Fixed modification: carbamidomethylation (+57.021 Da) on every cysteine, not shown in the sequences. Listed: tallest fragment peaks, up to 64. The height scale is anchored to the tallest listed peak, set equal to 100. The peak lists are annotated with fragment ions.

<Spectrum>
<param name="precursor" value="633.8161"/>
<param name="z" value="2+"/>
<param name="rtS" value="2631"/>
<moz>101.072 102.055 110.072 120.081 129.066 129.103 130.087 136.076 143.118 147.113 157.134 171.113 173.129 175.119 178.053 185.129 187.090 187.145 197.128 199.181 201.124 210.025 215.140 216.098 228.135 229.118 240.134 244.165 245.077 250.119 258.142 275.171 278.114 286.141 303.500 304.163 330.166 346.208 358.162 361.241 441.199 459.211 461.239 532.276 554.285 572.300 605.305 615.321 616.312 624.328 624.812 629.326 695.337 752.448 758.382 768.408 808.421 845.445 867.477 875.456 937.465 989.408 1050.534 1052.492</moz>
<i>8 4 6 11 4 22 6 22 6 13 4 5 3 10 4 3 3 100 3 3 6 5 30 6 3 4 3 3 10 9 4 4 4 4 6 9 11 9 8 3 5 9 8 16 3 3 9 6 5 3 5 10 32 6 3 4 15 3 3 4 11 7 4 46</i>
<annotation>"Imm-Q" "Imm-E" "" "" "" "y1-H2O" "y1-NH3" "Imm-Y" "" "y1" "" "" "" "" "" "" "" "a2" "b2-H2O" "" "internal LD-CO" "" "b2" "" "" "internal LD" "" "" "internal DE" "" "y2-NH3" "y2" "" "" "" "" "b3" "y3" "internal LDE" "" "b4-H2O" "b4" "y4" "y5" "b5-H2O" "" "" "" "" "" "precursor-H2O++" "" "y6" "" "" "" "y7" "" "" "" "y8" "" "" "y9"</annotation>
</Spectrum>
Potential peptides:
#1 TLDELYADAQK [99%]
Theoretical neutral mass: 1265.6139 Da
Precursor mass error: +2.9 ppm
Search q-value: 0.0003
Source protein: Extracellular solute-binding protein (KB449_17000, A0ABT6TLI8)
Measured neutral mass: 1265.618 Da
Stretches of unproven order: T1-L2

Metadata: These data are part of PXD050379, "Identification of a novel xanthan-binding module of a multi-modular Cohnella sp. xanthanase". The sample analysed here came from Cohnella sp. A xanthan-degrading Cohnella sp. isolate from spoiled food thickener was grown on LB, glucose mineral medium or xanthan mineral medium. Culture supernatant secretomes (three biological replicates per medium) were compared by label-free proteomics to find xanthan-induced enzymes, leading to the xanthanase CspXan9 and its novel CBM66 xanthan-binding module. Culture supernatants in LDS buffer, short NuPAGE run, in-gel trypsin digestion; nanoLC C18 110 min gradient on Q Exactive HF-X, positive DDA HCD; MaxQuant LFQ. Conditions of this sample: strain: 56 VKM B-36720; genome: JAZDQE000000000; material: culture supernatant (secretome); extract: in-gel tryptic digest. Digestion was done with trypsin. The peptide ions were fragmented by HCD.